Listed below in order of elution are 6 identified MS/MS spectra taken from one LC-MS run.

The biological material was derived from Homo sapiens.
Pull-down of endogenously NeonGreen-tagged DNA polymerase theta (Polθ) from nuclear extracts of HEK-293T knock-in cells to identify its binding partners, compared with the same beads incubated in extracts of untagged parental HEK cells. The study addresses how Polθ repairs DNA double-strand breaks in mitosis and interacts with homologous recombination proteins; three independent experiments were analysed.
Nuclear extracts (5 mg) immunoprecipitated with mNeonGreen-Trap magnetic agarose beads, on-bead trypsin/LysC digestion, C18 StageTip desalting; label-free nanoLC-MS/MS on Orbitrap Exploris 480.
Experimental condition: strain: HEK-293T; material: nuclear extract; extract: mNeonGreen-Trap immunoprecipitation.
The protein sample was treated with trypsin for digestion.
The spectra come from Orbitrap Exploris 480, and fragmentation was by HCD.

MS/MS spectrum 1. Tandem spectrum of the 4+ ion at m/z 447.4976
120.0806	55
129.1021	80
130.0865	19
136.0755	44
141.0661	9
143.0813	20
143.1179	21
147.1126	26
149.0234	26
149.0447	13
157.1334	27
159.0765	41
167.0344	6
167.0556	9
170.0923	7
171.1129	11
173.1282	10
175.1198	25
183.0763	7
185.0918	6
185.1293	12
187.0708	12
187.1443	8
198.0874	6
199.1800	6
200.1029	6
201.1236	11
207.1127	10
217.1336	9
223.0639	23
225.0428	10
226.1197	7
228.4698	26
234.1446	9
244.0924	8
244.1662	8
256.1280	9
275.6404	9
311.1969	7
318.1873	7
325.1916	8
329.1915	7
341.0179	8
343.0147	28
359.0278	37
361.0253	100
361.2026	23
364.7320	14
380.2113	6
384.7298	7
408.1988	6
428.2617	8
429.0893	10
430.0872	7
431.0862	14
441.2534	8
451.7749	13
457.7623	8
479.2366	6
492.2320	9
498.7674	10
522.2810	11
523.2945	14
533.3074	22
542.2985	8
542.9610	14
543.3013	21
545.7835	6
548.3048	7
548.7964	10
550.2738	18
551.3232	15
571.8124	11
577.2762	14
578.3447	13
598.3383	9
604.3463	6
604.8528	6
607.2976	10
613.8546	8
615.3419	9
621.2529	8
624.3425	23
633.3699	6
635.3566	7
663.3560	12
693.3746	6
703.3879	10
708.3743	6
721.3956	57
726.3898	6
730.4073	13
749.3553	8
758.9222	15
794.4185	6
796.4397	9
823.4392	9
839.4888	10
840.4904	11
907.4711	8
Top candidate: AAQGPQRLPFPTGYKR
Assignment confidence: 90%
What each peak is: imm(F) = 120.08, imm(Y) = 136.08, b2 = 143.08, y1 = 175.12, int. PTG = 256.13, y6^2 = 361.20, y4 = 523.29, y5 = 624.34, y6-H2O = 703.39, y6 = 721.40, y12^2 = 730.41, y13^2 = 758.92

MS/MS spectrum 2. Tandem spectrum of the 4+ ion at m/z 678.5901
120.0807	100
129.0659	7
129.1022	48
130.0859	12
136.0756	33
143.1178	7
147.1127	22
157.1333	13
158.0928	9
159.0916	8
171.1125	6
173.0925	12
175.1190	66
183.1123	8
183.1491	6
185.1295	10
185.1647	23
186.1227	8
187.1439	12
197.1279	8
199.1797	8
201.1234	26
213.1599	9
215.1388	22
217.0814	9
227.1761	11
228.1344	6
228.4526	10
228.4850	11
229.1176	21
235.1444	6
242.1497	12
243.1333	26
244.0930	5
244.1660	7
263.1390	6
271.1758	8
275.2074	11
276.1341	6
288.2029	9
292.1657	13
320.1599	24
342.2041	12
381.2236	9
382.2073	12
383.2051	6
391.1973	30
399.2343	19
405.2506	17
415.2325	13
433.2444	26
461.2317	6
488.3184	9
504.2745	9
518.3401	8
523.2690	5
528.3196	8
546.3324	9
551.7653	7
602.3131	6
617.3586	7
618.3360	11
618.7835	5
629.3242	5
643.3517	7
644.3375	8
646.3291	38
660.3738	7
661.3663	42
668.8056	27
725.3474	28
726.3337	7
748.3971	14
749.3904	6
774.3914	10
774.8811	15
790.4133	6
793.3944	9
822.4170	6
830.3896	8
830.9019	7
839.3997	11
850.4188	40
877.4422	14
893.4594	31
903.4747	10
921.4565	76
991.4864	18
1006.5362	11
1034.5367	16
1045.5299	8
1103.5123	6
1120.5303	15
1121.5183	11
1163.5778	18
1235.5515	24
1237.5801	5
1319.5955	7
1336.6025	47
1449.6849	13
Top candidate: FRVNEFGALEVITDENEMENVKK
Assignment confidence: 99%
What each peak is: imm(F) = 120.08, int. GA = 129.07, y1-H2O = 129.10, y1-NH3 = 130.09, y1 = 147.11, int. AL-CO = 157.13, int. AL = 185.13, int. VI-CO = 185.16, int. IT-CO = 187.14, int. IT-H2O = 197.13, int. EV-CO = 201.12, int. VI = 213.16, int. IT = 215.14, int. TD = 217.08, int. EV = 229.12, int. GAL = 242.15, int. LE = 243.13, int. NE = 244.09, y2 = 275.21, int. FGA = 276.13, int. LEV = 342.20, b8^2 = 461.23, y4 = 488.32, y9-H2O^2 = 551.77, y5 = 617.36, a5 = 618.34, b5 = 646.33, y11^2 = 668.81, y12^2 = 725.35, y6 = 748.40, y13^2 = 774.88, b6 = 793.39, y14-H2O^2 = 830.39, y14^2 = 839.40, b7 = 850.42, y7 = 877.44, a8 = 893.46, b8 = 921.46, y8 = 991.49, b9 = 1034.54, y9 = 1120.53, b10 = 1163.58, y10 = 1235.55, y11 = 1336.60, y12 = 1449.68

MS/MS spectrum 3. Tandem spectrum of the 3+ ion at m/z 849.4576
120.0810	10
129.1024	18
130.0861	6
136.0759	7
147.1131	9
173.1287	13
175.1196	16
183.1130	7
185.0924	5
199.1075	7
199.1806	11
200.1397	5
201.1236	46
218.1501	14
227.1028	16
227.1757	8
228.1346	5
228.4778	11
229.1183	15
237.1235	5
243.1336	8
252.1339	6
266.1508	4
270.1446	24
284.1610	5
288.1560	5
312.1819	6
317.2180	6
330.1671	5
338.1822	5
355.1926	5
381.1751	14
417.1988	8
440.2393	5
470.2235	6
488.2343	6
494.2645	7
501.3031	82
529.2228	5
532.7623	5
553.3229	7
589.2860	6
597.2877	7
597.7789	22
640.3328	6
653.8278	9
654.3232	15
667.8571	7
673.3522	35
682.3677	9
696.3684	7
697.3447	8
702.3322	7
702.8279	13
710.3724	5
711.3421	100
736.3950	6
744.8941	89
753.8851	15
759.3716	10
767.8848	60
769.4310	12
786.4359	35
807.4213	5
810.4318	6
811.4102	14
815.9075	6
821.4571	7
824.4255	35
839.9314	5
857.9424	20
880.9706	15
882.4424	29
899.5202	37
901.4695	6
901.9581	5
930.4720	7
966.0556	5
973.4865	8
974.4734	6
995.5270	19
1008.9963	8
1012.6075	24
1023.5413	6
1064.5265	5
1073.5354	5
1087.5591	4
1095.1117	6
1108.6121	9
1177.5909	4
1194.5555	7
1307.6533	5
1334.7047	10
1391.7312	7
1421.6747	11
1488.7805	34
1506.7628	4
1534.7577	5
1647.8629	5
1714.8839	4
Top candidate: DLENGSHIRGDINILLIGDPSVAK
Assignment confidence: 99%
What each peak is: y1-H2O = 129.10, y1-NH3 = 130.09, y1 = 147.11, int. PS = 185.09, int. IL-CO = 199.18, y2-H2O = 200.14, a2 = 201.12, y2 = 218.15, int. IL = 227.18, int. IN = 228.13, b2 = 229.12, int. LE = 243.13, int. PSV-H2O = 266.15, int. PSV = 284.16, y3 = 317.22, a3 = 330.17, int. SHI = 338.18, y5 = 501.30, b5 = 529.22, b11^2 = 597.78, b12^2 = 654.32, y7 = 673.35, b13-H2O^2 = 702.33, b13-NH3^2 = 702.83, b13^2 = 711.34, b14-NH3^2 = 759.37, b14^2 = 767.88, y8 = 786.44, b15-NH3^2 = 815.91, b15^2 = 824.43, b16^2 = 880.97, y9 = 899.52, y18^2 = 966.06, y10 = 1012.61, b19^2 = 1023.54, y21^2 = 1095.11, b11 = 1194.56, b13 = 1421.67, a14 = 1506.76, b14 = 1534.76, b15 = 1647.86

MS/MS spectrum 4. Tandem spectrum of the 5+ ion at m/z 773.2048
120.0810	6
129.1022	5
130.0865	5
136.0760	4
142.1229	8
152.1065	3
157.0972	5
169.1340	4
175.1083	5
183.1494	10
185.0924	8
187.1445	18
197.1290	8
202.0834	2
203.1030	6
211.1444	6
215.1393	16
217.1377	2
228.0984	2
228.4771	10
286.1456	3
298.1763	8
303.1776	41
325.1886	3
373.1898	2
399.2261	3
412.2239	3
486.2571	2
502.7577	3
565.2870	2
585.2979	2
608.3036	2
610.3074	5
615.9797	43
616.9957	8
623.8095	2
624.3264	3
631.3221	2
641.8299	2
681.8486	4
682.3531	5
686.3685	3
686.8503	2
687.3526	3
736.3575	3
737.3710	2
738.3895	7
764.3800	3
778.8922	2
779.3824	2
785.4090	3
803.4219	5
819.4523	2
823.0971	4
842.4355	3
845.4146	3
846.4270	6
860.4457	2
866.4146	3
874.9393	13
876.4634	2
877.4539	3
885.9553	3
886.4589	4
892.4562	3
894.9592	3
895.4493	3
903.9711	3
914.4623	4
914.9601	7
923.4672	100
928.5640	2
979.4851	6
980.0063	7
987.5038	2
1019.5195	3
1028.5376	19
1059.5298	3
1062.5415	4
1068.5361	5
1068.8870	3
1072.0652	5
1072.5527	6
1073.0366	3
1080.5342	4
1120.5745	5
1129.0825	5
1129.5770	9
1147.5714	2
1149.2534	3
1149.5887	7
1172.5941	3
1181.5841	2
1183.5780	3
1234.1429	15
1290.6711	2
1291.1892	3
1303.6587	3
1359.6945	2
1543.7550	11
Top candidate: LTTTSGVQDELHLPLNSPLPGSELTKEPFRWDQR
Assignment confidence: 99%
What each peak is: imm(F) = 120.08, int. GV-CO = 129.10, int. GV = 157.10, int. TT-CO = 175.11, int. LP-CO = 183.15, int. SP = 185.09, a2 = 187.14, b2-H2O = 197.13, int. NS = 202.08, int. TT = 203.10, int. LP = 211.14, b2 = 215.14, b3-H2O = 298.18, y2 = 303.18, int. PLN = 325.19, b4-H2O = 399.23, b5-H2O = 486.26, y7^2 = 502.76, y15^3 = 615.98, y9^2 = 631.32, y10^2 = 681.85, y10^2 13C = 682.35, y11^2 = 738.39, b15^2 = 803.42, y21^3 = 823.10, y13^2 = 846.43, b16^2 = 860.45, y14-NH3^2 = 866.41, y14^2 = 874.94, b17-H2O^2 = 894.96, b17-NH3^2 = 895.45, b17^2 = 903.97, y15-H2O^2 = 914.46, y15-NH3^2 = 914.96, y15^2 = 923.47, y16^2 = 980.01, y17-H2O^2 = 1019.52, y17^2 = 1028.54, y18^2 = 1072.07, b22-H2O^2 = 1120.57, y19^2 = 1129.08, b22^2 = 1129.58, y30^3 = 1149.25, y30^3 13C = 1149.59, y21^2 = 1234.14, y22^2 = 1290.67

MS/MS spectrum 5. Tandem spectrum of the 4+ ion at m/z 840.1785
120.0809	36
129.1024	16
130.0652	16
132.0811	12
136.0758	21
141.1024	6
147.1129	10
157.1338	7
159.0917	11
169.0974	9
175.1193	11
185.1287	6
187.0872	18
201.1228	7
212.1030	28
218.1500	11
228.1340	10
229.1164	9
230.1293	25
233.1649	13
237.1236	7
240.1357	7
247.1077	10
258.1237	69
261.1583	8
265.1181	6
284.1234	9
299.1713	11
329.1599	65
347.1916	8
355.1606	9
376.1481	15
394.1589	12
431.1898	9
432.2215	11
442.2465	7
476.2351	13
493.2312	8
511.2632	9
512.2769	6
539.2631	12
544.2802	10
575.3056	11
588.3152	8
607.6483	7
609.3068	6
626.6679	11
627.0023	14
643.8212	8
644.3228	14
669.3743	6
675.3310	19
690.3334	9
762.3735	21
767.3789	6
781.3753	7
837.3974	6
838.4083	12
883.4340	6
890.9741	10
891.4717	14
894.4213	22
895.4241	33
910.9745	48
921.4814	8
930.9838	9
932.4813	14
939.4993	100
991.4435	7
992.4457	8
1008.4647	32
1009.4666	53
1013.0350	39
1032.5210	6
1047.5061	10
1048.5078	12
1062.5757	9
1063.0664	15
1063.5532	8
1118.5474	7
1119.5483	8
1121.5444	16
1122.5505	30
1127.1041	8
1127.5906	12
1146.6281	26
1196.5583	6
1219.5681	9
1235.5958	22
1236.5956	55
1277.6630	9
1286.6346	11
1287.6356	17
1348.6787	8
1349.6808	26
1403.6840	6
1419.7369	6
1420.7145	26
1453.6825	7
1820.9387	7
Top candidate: FLSNFSAQTAEVEIPGEFLMPKPTHYYIK
Assignment confidence: 90%
What each peak is: imm(F) = 120.08, y1-H2O = 129.10, imm(Y) = 136.08, y1 = 147.11, a2 = 233.16, b2 = 261.16, y14^3 = 575.31, y15^3 = 607.65, b5 = 609.31, b7 = 767.38, b8 = 895.42, y15^2 = 910.97, y7 = 921.48, y9 = 1146.63, b11 = 1196.56, y10 = 1277.66, y22-NH3^2 = 1287.64, y15 = 1820.94
Probable co-eluting peptide: AWALNLNGFDVEEAK (2+, m/z 838.92): y2 = 218.15, b2 = 258.12, b3 = 329.16, y3 = 347.19, b4 = 442.25, y4 = 476.24, b6 = 669.37, y6 = 690.33, y7 = 837.40, y8 = 894.42, y9 = 1008.46, y10 = 1121.54, y11 = 1235.60, y12 = 1348.68

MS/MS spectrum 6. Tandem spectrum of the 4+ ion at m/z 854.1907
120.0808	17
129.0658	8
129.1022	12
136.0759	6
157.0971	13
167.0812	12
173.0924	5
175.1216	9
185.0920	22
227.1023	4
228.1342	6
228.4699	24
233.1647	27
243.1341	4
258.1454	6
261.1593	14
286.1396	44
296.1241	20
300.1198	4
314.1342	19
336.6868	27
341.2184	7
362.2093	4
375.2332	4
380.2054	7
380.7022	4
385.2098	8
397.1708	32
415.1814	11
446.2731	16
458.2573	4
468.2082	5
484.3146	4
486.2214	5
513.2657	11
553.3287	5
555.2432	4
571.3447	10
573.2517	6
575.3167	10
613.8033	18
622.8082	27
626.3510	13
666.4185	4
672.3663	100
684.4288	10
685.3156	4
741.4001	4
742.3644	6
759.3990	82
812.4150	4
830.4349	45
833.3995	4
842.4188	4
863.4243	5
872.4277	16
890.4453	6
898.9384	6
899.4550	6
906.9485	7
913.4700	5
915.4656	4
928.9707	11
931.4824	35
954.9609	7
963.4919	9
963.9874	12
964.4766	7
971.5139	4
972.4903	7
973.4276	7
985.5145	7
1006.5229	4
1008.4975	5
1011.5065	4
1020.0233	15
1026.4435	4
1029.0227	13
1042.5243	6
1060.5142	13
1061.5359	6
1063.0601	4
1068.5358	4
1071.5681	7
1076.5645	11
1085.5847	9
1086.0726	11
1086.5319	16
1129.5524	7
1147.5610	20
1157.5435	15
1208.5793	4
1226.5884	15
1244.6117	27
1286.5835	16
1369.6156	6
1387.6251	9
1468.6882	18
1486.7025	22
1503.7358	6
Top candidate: LFTSEEEHLAETVKEILSIPSETASPEASLR
Assignment confidence: 99%
What each peak is: imm(F) = 120.08, int. PS-CO = 157.10, int. PS-H2O = 167.08, int. TA = 173.09, y1 = 175.12, int. PS = 185.09, int. PE = 227.10, a2 = 233.16, int. EI = 243.13, int. KE = 258.15, b2 = 261.16, int. PSE-H2O = 296.12, int. PSE = 314.13, y6^2 = 336.69, b3 = 362.21, y3 = 375.23, y7^2 = 380.21, int. SIPS = 385.21, int. PSET = 415.18, y4 = 446.27, int. ETVK = 458.26, int. KEIL = 484.31, int. PSETA = 486.22, int. PSETAS = 573.25, y5 = 575.32, y12-H2O^2 = 613.80, y12^2 = 622.81, y6 = 672.37, b12-H2O^2 = 685.32, y7-H2O = 741.40, y7-NH3 = 742.36, y7 = 759.40, y8-H2O = 812.42, y8 = 830.43, b15-H2O^2 = 863.42, b15^2 = 872.43, y9-H2O = 913.47, b16^2 = 928.97, y9 = 931.48, b8 = 973.43, b17^2 = 985.51, b18-H2O^2 = 1020.02, b18^2 = 1029.02, y10-H2O = 1042.52, y10 = 1060.51, b19-H2O^2 = 1076.56, b19^2 = 1085.58, y11-H2O = 1129.55, y11 = 1147.56, b10 = 1157.54, y12-H2O = 1226.59, y12 = 1244.61, b11 = 1286.58, b12-H2O = 1369.62, b12 = 1387.63, b13-H2O = 1468.69, b13 = 1486.70